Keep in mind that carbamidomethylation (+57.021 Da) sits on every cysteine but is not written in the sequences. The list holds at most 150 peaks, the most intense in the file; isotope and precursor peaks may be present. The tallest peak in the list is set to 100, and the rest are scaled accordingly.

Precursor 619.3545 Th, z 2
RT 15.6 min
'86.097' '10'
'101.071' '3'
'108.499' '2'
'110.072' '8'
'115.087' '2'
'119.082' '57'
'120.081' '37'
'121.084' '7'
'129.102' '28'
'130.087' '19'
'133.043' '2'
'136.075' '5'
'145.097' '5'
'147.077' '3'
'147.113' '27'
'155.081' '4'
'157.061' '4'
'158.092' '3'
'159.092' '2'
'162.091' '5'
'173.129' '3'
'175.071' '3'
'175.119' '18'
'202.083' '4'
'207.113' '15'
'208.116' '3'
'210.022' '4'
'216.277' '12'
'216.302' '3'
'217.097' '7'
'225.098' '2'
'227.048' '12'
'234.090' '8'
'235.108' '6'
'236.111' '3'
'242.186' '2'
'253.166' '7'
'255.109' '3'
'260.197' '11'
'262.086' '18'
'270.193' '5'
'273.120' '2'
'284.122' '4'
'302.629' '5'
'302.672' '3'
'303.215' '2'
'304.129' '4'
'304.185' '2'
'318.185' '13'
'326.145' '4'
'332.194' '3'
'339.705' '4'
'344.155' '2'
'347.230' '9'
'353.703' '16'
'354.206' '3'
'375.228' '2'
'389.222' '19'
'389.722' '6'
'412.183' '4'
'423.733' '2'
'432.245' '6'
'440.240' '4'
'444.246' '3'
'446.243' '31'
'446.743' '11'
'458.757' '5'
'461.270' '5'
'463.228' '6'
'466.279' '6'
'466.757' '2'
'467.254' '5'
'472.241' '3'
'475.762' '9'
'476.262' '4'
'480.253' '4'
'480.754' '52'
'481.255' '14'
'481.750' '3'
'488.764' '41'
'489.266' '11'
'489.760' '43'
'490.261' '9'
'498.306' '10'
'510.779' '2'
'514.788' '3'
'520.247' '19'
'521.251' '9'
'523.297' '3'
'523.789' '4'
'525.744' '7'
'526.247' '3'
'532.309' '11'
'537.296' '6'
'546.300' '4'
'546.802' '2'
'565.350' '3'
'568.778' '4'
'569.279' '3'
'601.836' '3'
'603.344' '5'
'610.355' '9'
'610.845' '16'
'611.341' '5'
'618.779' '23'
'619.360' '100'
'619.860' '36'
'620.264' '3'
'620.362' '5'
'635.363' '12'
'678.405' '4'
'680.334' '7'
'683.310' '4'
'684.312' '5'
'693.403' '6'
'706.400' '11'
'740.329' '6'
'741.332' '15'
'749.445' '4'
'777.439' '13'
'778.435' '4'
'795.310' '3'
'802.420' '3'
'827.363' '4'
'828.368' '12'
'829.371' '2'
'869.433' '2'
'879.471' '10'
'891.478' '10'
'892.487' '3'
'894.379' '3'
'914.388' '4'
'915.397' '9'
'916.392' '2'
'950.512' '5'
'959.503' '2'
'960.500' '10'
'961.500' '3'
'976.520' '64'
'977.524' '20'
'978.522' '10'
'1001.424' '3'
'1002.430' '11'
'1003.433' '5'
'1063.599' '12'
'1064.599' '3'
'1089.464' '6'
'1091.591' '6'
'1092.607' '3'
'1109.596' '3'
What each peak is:
  147.113 y1
  260.197 y2
  347.230 y3
  461.270 y4
  532.309 y5
  603.344 y6
  270.193 b2
  498.306 b4
  635.363 b5
  318.185 b5^2
  706.400 b6
  353.703 b6^2
  777.439 b7
  389.222 b7^2
  891.478 b8
  446.243 b8^2
  489.760 b9^2
  1091.591 b10
  546.300 b10^2
  129.102 y1-H2O
  130.087 y1-NH3
  242.186 y2-H2O
  444.246 y4-NH3
  950.512 y9-H2O
  253.166 b2-NH3
  960.500 b9-H2O
  480.754 b9-H2O^2
  537.296 b10-H2O^2
  678.405 a6
  749.445 a7
  1063.599 a10
  610.355 precursor-H2O^2
  610.845 precursor-NH3^2
  255.109 ANS-H2O internal
  273.120 ANS internal
  344.155 AANS internal
  86.097 immonium L/I
  110.072 immonium H
  354.206 b6^2 M+1
  389.722 b7^2 M+1
  446.743 b8^2 M+1
  481.255 b9-H2O^2 M+1
  490.261 b9^2 M+1
  546.802 b10^2 M+1
  611.341 precursor-NH3^2 M+1
  892.487 b8 M+1
  961.500 b9-H2O M+1
  1064.599 a10 M+1
Candidate: LRVEHAANSLK (0.99)
Formula: C53H92N18O16
Calculated monoisotopic mass: 1236.6939 Da
Mass error: +0.5 ppm
Cleavages seen: 8 of 10
From protein: Arginine:serine rich splicing factor (EmuJ_000446400, A0A068Y4L5)
Position in protein: 77-87
Probable co-eluting peptide: FSSSSGYGGGSSR, charge 2, m/z 618.27; its peaks: y1 175.119, b2 235.108, y5 463.228, y6 520.247, y7 683.310, y8 740.329, y9 827.363, y11 1001.424

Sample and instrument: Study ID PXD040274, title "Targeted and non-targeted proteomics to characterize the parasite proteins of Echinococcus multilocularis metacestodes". In terms of species, the sample is from Echinococcus multilocularis. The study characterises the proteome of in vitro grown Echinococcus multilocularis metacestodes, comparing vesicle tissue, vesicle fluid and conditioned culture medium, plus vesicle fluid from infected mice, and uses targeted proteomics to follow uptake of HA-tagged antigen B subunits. Proteins were cut into peptides with trypsin. The data were collected using HCD fragmentation.